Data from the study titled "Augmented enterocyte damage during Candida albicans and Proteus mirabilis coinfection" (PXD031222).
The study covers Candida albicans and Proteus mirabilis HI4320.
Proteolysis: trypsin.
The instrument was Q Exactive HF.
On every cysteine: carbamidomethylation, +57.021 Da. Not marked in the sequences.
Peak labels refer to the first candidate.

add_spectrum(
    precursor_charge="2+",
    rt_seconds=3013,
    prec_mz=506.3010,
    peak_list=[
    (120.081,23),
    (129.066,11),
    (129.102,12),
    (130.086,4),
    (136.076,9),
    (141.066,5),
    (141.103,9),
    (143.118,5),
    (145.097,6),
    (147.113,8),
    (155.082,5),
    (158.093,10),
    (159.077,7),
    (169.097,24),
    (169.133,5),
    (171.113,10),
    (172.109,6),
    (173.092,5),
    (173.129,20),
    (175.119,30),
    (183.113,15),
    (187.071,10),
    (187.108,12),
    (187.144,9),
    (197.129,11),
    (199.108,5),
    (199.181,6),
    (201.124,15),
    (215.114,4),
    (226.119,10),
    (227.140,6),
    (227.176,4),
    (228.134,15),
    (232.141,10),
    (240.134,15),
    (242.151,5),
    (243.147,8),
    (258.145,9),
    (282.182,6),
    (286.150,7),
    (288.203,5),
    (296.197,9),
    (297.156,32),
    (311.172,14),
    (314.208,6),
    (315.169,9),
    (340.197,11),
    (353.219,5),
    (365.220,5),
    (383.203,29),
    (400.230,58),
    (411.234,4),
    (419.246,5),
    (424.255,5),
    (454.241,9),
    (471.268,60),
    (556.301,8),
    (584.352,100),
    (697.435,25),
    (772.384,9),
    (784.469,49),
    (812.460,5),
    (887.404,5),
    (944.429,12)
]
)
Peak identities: 175.119 y1 +R, 232.141 y2 +G, 400.230 y4 +PA, 471.268 y5 +A, 584.352 y6 +L, 697.435 y7 +I, 784.469 y8 +S, 129.066 b2 +GA, 228.134 b3 +V, 315.169 b4 +S, 158.093 y1-NH3, 215.114 y2-NH3, 286.150 y3-NH3, 383.203 y4-NH3, 454.241 y5-NH3, 297.156 b4-H2O, 141.103 internal AP-CO, 143.118 internal AV-CO, 169.097 internal AP, 171.113 internal AV, 173.129 internal SI-CO, 183.113 internal SI-H2O, 187.108 internal VS, 199.181 internal IL-CO, 201.124 internal SI, 226.119 internal PAG, 227.176 internal IL, 240.134 internal APA, 258.145 internal AVS, 282.182 internal LAP, 296.197 internal SIL-H2O, 314.208 internal SIL, 353.219 internal LAPA
Call: GAVSILAPAGR (prob. 0.99)
Modified residues: none | Chemical formula: C44H78N14O13 | Monoisotopic mass: 1010.5873 Da | Precursor mass error: +0.2 ppm | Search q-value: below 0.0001 | Protein match: Ribosomal RNA small subunit methyltransferase H (rsmH, B4F119) | Location: 227-237 | Protein's organism: Proteus mirabilis | Measured neutral mass: 1010.587 Da